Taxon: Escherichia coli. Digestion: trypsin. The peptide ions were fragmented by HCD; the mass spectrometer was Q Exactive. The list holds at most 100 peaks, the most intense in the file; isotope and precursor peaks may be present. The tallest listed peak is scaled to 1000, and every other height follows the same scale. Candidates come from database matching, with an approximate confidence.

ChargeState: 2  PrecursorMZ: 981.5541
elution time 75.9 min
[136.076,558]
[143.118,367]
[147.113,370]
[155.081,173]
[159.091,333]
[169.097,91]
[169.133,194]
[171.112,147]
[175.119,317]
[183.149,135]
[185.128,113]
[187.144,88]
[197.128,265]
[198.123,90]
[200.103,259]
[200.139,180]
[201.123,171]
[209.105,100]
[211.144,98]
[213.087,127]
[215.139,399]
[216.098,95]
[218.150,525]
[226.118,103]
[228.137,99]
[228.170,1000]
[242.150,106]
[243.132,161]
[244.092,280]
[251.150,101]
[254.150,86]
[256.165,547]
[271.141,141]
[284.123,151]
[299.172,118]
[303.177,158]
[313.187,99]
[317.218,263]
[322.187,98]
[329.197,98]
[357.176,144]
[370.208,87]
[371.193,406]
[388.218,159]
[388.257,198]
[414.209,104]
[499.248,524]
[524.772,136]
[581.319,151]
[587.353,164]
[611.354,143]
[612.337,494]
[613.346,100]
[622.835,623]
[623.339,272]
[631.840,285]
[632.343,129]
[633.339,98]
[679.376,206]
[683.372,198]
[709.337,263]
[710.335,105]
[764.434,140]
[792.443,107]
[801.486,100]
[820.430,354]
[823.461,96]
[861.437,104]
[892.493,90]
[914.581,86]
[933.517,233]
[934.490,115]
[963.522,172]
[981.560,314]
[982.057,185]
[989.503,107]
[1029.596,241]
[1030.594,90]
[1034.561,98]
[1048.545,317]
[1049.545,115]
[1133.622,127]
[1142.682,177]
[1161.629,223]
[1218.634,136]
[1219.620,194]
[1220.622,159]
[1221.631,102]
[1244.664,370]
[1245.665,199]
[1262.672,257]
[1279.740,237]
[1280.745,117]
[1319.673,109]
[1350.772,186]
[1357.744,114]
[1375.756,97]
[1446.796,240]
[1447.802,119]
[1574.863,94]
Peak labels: 143.118 [int(AV-CO)], 147.113 [y1], 171.112 [int(AV)], 185.128 [int(LA)], 187.144 [int(LT-CO)], 197.128 [int(LT-H2O)], 200.103 [int(AQ)], 200.139 [y2-H2O], 201.123 [y2-NH3], 209.105 [int(AH)], 215.139 [int(LT)], 216.098 [int(DQ-CO)], 218.150 [y2], 228.170 [a2], 242.150 [int(QL)], 244.092 [int(DQ)], 251.150 [int(HI)], 256.165 [b2], 271.141 [int(AQA)], 299.172 [int(QAV)], 313.187 [int(QLA)], 317.218 [y3], 322.187 [int(LAH)], 357.176 [int(DQL)], 370.208 [int(AQAV)], 371.193 [b3], 388.257 [y4], 499.248 [b4], 524.772 [b9++], 581.319 [b10++], 587.353 [y6], 612.337 [b5], 613.346 [b5 isotope], 622.835 [b11-H2O++], 623.339 [b11-H2O++ isotope], 631.840 [b11++], 632.343 [b11++ isotope], 679.376 [b12-H2O++], 683.372 [b6], 792.443 [a7], 801.486 [y8], 820.430 [b7], 823.461 [b15++], 914.581 [y9], 933.517 [b8], 981.560 [precursor++], 982.057 [precursor++ isotope], 1029.596 [y10], 1030.594 [y10 isotope], 1048.545 [b9], 1049.545 [b9 isotope], 1142.682 [y11], 1161.629 [b10], 1244.664 [b11-H2O], 1245.665 [b11-H2O isotope], 1262.672 [b11], 1279.740 [y12], 1280.745 [y12 isotope], 1350.772 [y13], 1357.744 [b12-H2O], 1375.756 [b12], 1446.796 [b13], 1447.802 [b13 isotope], 1574.863 [b14]
Best hit: [Carbamidomethyl]-VVDQLAHIDLTLAQAVAK [75%]
Measured neutral mass: 1961.094 Da